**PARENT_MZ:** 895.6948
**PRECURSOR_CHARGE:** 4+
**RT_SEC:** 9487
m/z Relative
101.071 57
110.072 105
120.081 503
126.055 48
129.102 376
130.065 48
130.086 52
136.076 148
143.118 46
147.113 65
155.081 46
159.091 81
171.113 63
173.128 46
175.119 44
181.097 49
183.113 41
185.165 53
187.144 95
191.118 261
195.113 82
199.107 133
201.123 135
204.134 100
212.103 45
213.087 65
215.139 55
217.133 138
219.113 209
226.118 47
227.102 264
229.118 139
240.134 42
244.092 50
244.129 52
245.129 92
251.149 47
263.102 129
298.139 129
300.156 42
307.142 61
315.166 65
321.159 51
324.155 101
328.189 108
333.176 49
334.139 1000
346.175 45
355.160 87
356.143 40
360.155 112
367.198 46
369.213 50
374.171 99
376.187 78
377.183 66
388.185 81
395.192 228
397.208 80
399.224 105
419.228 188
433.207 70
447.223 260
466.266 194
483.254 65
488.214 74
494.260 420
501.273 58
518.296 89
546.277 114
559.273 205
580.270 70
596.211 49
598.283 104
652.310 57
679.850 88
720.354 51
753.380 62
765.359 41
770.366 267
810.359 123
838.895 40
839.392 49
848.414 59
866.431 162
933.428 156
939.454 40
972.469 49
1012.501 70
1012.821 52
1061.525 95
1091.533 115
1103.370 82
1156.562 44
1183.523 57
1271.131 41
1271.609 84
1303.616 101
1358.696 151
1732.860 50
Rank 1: AFDLVPPEAVPEQKDPDPEFPTVKYPNPEEGK, 90%
Modified residues: none
Chemical formula: C164H243N37O53
Precursor error: +1.2 ppm
Intensity explained: 57%
Bond coverage: 14 of 31
Species: Homo sapiens
Peak annotations:
101.071	immonium Q
120.081	immonium F
129.102	y1-H2O
130.086	y1-NH3
136.076	immonium Y
147.113	y1
191.118	a2
204.134	y2
219.113	b2
298.139	internal PEA
300.156	internal EAV
315.166	y3-H2O
324.155	internal PPE
328.189	internal DLV
333.176	y3
334.139	b3
346.175	internal FPT
355.160	internal PEQ
356.143	internal PEE
374.171	internal PEF
376.187	internal FDL
395.192	internal PPEA
397.208	internal PEAV
419.228	a4
447.223	b4
483.254	internal PEQK
494.260	internal PPEAV
559.273	y5
598.283	internal PEQKD
679.850	y12^2+
753.380	y13^2+
770.366	y7
866.431	y15^2+
933.428	y8
972.469	y17^2+
1061.525	y9
1358.696	y12

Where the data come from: The biological source of the sample is Homo sapiens. The sample: strain: ZR-75-1; material: cultured breast cancer cells; health: breast carcinoma cell line; method: label-free LC-MS/MS, Q Exactive. Protein digestion was performed with trypsin. The experiment used HCD for fragmentation.